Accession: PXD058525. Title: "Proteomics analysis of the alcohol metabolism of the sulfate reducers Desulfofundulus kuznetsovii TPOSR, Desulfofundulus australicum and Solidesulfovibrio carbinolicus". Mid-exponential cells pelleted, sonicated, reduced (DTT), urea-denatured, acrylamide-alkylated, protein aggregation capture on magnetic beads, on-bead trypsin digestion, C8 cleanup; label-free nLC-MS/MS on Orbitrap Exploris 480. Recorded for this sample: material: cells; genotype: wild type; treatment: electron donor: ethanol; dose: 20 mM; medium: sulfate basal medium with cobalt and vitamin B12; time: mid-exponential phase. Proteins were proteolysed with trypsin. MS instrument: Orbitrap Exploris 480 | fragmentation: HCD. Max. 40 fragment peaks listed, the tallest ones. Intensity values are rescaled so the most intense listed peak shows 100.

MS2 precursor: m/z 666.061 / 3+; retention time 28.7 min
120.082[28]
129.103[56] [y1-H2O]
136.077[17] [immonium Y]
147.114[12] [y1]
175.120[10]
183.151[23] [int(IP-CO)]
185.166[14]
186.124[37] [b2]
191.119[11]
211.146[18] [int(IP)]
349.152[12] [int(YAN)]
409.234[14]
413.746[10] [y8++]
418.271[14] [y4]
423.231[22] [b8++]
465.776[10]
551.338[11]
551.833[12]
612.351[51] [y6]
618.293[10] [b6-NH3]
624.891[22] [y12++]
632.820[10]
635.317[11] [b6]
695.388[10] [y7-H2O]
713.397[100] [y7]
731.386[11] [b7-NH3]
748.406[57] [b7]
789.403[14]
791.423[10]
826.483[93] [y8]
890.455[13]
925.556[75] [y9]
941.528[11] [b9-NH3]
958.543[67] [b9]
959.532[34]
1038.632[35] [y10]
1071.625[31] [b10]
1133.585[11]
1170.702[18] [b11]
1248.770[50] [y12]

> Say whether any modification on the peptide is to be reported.
No, none to report.

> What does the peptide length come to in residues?
19 amino acid residues.

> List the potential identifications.
* GKTYANIPIIVITGHTGLK - 99%

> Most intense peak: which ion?
Peak at m/z 713.397, assigned y7: the last 7 residues (TGHTGLK), charge 1+.